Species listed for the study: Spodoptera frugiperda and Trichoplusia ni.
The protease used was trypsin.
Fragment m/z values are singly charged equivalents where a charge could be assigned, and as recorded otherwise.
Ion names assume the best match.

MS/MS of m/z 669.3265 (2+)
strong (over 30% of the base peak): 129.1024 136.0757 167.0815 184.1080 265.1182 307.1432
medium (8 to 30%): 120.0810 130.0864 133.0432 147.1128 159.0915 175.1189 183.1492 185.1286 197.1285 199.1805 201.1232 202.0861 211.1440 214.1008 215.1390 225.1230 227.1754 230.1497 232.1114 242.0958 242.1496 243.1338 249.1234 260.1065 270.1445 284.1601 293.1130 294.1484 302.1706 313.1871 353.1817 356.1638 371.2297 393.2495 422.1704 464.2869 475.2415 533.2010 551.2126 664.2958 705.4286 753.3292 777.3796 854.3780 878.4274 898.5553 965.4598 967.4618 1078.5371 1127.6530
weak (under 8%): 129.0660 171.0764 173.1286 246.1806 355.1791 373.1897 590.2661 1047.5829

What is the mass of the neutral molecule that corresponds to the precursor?
Take the m/z, subtract 1.00728, multiply what remains by 2, and you get 1336.638 Da.

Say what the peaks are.
y1 +K 147.1128
y2 +C(cam) 307.1432
y3 +D 422.1704
y4 +E 551.2126
y5 +L 664.2958
y6 +L 777.3796
y7 +T 878.4274
y8 +S 965.4598
y9 +L 1078.5371
b2 +QM 260.1065
b3 +L 373.1897
y1-H2O 129.1024
y1-NH3 130.0864
y4-H2O 533.2010
b2-H2O 242.0958
b3-H2O 355.1791
b3-NH3 356.1638
a2 232.1114
LST-H2O internal 284.1601
LST internal 302.1706
C(cam) immonium 133.0432

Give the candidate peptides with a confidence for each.
QMLSTLLEDC(cam)K, almost certain

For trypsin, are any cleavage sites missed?
Missed cleavages: none.

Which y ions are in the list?
y1, y2, y3, y4, y5, y6, y7, y8 and y9.

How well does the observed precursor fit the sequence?
m/z calculated: 669.3256. Resulting error: +1.3 ppm.